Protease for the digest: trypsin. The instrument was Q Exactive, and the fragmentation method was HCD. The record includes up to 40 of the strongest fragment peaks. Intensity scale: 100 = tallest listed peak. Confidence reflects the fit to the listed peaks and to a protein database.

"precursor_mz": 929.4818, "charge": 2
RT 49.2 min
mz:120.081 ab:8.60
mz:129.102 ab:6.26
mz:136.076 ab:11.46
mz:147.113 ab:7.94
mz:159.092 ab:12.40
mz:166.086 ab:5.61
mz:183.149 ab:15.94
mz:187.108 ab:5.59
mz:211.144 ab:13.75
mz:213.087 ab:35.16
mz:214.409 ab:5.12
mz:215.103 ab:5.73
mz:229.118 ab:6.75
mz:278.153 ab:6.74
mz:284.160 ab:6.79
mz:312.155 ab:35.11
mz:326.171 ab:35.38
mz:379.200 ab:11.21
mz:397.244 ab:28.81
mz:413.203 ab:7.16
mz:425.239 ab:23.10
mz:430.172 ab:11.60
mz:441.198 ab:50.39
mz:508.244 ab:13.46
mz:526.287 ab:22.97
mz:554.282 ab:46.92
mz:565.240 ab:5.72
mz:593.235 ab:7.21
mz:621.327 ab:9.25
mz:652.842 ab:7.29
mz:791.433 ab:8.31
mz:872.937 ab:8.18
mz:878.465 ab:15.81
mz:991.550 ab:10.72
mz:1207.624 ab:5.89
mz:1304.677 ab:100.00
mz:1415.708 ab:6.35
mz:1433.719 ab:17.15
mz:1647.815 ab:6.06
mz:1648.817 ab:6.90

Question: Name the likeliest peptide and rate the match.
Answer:
1. LPDVEPSELSGLIETMK, probability 99%

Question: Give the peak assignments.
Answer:
129.10 → y(1)-H2O
147.11 → y(1)
183.15 → a(2)
187.11 → int DV-CO
211.14 → b(2)
213.09 → int PD
215.10 → int DV
229.12 → int VE
278.15 → y(2)
312.16 → int PDV
326.17 → b(3)
379.20 → y(3)
397.24 → a(4)
413.20 → int VEPS
425.24 → b(4)
441.20 → int PDVE
508.24 → y(4)
526.29 → a(5)
554.28 → b(5)
621.33 → y(5)
652.84 → y(12)(2+)
791.43 → y(7)
872.94 → y(16)(2+)
878.47 → y(8)
991.55 → y(9)
1207.62 → y(11)
1304.68 → y(12)
1415.71 → y(13)-H2O
1433.72 → y(13)
1647.82 → y(15)
1648.82 → y(15)+i

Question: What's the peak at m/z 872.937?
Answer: The peak at m/z 872.937 is y(16)(2+): the last 16 residues (PDVEPSELSGLIETMK), charge 2+.